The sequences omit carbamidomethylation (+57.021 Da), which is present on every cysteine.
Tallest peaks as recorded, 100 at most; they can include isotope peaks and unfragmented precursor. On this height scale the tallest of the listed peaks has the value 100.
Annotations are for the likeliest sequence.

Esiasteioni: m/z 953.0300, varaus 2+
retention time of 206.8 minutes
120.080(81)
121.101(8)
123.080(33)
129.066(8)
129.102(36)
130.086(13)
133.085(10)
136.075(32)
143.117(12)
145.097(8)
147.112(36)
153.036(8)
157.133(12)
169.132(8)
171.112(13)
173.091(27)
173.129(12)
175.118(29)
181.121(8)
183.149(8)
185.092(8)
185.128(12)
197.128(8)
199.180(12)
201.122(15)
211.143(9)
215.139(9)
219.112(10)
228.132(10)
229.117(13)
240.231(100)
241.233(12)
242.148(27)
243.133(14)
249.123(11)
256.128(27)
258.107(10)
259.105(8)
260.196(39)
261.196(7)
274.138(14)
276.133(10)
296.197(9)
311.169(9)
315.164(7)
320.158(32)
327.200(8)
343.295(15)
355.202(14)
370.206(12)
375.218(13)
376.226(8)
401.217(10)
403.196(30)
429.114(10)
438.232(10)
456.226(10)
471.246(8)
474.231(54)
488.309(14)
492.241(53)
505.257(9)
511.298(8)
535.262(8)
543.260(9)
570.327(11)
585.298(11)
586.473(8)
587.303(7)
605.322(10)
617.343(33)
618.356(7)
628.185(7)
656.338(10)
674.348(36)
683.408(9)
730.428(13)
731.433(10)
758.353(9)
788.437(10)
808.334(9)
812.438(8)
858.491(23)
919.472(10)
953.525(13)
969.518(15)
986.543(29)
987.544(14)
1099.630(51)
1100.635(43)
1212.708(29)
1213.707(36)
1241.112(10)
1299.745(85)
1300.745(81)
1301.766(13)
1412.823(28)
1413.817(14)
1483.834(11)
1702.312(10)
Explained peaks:
- imm(F), 120.080
- y1-H2O, 129.102
- y1-NH3, 130.086
- a2, 145.097
- y1, 147.112
- AI-CO internal, 157.133
- b2, 173.091
- IS-CO internal, 173.129
- AI internal, 185.128
- IS internal, 201.122
- IE-CO internal, 215.139
- FA internal, 219.112
- LD internal, 229.117
- LQ internal, 242.148
- IE internal, 243.133
- TF internal, 249.123
- b3-H2O, 256.128
- y2, 260.196
- y2 13C, 261.196
- b3, 274.138
- ATF internal, 320.158
- LQQ internal, 370.206
- y3, 375.218
- b4-H2O, 403.196
- b5-H2O, 474.231
- y4, 488.309
- b5, 492.241
- b6, 605.322
- y5, 617.343
- b7-H2O, 674.348
- y6, 730.428
- y6 13C, 731.433
- y7, 858.491
- y8-NH3, 969.518
- y8, 986.543
- y8 13C, 987.544
- y9, 1099.630
- y9 13C, 1100.635
- y10, 1212.708
- y10 13C, 1213.707
- y11, 1299.745
- y11 13C, 1300.745
- y12, 1412.823
- y12 13C, 1413.817
Plausible peptides:
* TATFAISILQQIELDLK as its M+1 isotope [fairly high]
Modified residues: none
Formula: C87H146N20O27
Theoretical neutral mass: 1903.0666 Da
Share of listed intensity explained: 63%
Backbone bonds with an ion: 14 of 16
Observed mass: 1904.045 Da (M+1 peak)
Residues the ladder does not order: T1-A2, F4-A5

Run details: Derived from Homo sapiens. Sample conditions: run type: fraction series; strain: HEK293; material: cells; dose: 1 mg peptide; fraction: 02. Protease for the digest: trypsin. Method used for fragmentation: HCD.